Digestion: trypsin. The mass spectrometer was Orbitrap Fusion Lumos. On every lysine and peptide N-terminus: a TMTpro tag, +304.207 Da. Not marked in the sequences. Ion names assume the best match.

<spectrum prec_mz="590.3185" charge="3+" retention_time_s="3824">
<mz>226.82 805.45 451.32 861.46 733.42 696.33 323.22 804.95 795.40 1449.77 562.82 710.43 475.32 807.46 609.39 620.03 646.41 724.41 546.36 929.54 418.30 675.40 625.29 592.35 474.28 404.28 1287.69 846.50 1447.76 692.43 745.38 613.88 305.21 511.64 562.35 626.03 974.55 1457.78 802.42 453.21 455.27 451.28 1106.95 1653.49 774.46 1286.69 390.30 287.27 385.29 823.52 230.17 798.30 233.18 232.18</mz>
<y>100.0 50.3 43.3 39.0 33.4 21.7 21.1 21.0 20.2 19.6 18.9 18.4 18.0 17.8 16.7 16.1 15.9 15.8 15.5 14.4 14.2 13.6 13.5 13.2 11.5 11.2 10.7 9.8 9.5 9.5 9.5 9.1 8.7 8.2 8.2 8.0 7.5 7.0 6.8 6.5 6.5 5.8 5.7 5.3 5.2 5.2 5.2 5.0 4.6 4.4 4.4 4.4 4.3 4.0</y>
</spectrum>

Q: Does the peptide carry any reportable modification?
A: Nope.

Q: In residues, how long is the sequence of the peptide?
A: It contains 14 residues.

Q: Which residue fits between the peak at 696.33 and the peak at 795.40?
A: The step is 99.07; valine (V) has residue mass 99.07 and matches it.

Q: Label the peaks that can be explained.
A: 453.21 -> y3 +YDR; 625.29 -> y5 +TA; 696.33 -> y6 +A; 795.40 -> y7 +V; 404.28 -> b1 +V; 475.32 -> b2 +A; 546.36 -> b3 +A; 675.40 -> b4 +E; 861.46 -> b6 +EG; 974.55 -> b7 +I; 305.21 -> tag ion

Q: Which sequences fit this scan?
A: VAAEEGIVATAYDR (confident, 99%)

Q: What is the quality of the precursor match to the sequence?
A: By calculation the m/z is 590.3182, which means an error of +0.5 ppm.

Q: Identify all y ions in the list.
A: y3, y5, y6 and y7.

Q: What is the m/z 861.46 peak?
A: The peak at m/z 861.46 belongs to b6, i.e. the first 6 residues (VAAEEG), charge 1+.

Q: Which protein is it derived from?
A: Probable acyl-CoA dehydrogenase (Bd2924, Q6MJ59), residues 91 to 104.